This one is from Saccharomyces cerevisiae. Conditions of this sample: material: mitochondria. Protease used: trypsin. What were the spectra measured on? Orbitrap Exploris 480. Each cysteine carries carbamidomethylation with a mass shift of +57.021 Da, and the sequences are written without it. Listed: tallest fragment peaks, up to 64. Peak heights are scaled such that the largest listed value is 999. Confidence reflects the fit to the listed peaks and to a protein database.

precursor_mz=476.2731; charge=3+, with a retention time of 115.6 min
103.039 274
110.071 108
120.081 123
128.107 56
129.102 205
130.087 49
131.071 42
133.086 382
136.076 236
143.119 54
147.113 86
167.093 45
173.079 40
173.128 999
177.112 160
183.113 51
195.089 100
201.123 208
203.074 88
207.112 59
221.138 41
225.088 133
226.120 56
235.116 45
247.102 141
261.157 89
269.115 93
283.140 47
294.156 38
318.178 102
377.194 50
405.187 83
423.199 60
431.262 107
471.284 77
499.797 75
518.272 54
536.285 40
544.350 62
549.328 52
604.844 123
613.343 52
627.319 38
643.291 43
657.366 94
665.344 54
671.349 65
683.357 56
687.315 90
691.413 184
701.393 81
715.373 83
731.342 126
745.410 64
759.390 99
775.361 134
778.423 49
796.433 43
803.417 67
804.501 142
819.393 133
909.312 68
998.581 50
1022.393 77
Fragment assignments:
147.113 → y1
261.157 → y2
318.178 → y3
431.262 → y4
544.350 → y5
691.413 → y6
804.501 → y7
471.284 → y8++
998.581 → y9
499.797 → y9++
549.328 → y10++
201.123 → b2
129.102 → y1-H2O
130.087 → y1-NH3
604.844 → y11-H2O++
183.113 → b2-H2O
173.128 → a2
294.156 → internal VGH
423.199 → internal EVGH
110.071 → imm. H
120.081 → imm. F
Match: SIEVGHIFLLGNK - almost certain
Modifications: none
Precursor mass error: -0.4 ppm
Cleavages seen: 11 of 12
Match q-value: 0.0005